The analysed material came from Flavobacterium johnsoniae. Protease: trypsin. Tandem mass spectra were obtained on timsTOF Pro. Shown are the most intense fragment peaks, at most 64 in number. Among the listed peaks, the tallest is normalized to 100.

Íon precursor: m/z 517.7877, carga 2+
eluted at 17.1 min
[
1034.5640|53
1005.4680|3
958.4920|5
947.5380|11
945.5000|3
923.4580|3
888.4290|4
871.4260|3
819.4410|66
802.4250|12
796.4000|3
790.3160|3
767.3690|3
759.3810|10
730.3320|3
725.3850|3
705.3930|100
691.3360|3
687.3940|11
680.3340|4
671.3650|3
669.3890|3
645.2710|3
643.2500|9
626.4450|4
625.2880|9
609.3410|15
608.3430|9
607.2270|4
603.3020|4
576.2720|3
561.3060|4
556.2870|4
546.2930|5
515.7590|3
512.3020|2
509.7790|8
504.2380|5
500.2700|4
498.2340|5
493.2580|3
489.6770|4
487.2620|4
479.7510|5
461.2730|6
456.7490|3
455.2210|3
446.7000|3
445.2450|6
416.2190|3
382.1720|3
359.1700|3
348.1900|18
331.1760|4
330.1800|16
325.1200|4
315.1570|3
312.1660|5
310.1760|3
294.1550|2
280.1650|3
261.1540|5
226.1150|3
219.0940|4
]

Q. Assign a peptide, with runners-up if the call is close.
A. SKNPFLSNK 99%

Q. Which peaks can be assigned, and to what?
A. 261.1540 y2; 312.1660 b3-H2O; 330.1800 b3; 348.1900 y3; 445.2450 int. PFLS; 461.2730 y4; 556.2870 b5-H2O; 608.3430 y5; 687.3940 b6; 705.3930 y6; 802.4250 y7-NH3; 819.4410 y7; 871.4260 b8-NH3; 947.5380 y8; 1034.5640 precursor

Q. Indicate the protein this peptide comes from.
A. Uncharacterized membrane protein, YccA/Bax inhibitor family (SAMN05444388_101718, A0A1M5H6U9), residues 5 to 13.

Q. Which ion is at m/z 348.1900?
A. m/z 348.1900 is due to y3, that is, the last 3 residues (SNK), charge 1+.

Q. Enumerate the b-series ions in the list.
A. b3 and b6.